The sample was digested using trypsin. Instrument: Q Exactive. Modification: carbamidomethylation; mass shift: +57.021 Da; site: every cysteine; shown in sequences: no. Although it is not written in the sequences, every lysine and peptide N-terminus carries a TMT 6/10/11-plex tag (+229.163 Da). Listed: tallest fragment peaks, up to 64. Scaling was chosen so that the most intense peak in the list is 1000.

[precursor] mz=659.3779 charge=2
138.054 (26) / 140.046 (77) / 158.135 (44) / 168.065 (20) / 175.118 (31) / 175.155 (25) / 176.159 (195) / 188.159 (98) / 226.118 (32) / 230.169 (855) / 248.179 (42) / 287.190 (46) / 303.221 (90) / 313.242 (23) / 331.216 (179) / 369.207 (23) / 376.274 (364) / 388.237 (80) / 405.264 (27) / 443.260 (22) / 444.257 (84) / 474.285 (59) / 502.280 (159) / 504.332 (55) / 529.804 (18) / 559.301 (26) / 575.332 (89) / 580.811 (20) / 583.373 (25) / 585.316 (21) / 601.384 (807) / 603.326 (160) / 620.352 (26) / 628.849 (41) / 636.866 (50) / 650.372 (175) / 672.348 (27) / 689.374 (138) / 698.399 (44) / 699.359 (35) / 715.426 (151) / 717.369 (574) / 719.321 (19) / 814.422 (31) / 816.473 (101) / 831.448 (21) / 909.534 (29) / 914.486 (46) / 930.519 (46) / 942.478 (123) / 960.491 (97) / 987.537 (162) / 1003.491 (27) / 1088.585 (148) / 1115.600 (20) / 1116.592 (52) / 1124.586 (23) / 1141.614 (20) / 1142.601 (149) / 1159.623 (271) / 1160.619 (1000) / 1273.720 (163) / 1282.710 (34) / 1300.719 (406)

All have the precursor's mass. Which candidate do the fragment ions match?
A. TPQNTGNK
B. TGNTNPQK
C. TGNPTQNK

Which one? B, TGNTNPQK.

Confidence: confident, 99%
Labelled peaks: y1 = 376.274 | y2 = 504.332 | y3 = 601.384 | y4 = 715.426 | y5 = 816.473 | y6 = 930.519 | y7 = 987.537 | b1 = 331.216 | b2 = 388.237 | b3 = 502.280 | b4 = 603.326 | b5 = 717.369 | b6 = 814.422 | b7 = 942.478 | y3-H2O = 583.373 | y4-NH3 = 698.399 | b4-H2O = 585.316 | b5-H2O = 699.359 | a1 = 303.221 | a3 = 474.285 | a4 = 575.332 | a5 = 689.374 | a7 = 914.486 | precursor-H2O++ = 650.372 | internal-PQ = 226.118 | whole tag = 230.169